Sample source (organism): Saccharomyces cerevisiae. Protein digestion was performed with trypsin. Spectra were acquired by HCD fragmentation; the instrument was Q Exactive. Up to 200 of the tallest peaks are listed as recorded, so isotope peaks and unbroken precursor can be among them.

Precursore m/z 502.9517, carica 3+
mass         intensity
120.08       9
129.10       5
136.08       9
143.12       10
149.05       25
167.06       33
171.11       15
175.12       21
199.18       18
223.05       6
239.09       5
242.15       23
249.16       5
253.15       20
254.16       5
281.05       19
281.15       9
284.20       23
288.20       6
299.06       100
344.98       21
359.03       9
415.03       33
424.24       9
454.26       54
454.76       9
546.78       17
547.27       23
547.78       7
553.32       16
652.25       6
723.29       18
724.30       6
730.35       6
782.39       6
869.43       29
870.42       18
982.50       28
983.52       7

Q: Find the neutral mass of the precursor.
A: Mass (neutral) 1505.833 Da, computed as (m/z − 1.00728) × 3.

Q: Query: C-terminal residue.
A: Arginine [R].

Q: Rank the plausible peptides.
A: IGLIQLSNDQHLR 0.99

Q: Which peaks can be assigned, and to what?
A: 143.12 = a2 | 171.11 = b2 | 175.12 = y1 | 284.20 = b3 | 288.20 = y2 | 546.78 = y9-H2O 2+ | 547.27 = y9-NH3 2+ | 547.78 = y9-NH3 2+ iso1 | 553.32 = y4 | 782.39 = y6 | 982.50 = y8